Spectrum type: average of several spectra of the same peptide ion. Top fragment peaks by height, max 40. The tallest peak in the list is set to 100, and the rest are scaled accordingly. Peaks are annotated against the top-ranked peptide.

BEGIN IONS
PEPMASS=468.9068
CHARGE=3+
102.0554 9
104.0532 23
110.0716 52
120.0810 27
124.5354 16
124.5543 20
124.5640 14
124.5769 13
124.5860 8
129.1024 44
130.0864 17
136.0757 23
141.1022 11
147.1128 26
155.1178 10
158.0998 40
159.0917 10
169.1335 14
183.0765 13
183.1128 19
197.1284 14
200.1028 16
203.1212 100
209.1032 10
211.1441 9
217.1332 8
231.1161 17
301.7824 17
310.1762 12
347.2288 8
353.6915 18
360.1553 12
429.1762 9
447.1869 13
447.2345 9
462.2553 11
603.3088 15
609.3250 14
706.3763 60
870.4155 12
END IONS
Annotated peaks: 147.1128 (y1); 310.1762 (y2); 447.2345 (y3); 870.4155 (y6); 603.3088 (y9(2+)); 200.1028 (b2); 129.1024 (y1-H2O); 130.0864 (y1-NH3); 183.0765 (b2-NH3); 102.0554 (imm. E); 110.0716 (imm. H); 120.0810 (imm. F); 136.0757 (imm. Y)
Sequence: AQI(+14.02)AHFFEHYK (confidence 99%)
Matched intensity: 35%
Stretches of unproven order: A1-Q2, I3-H5, F6-E8

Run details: The origin of the sample is Escherichia coli. Fragmented using HCD.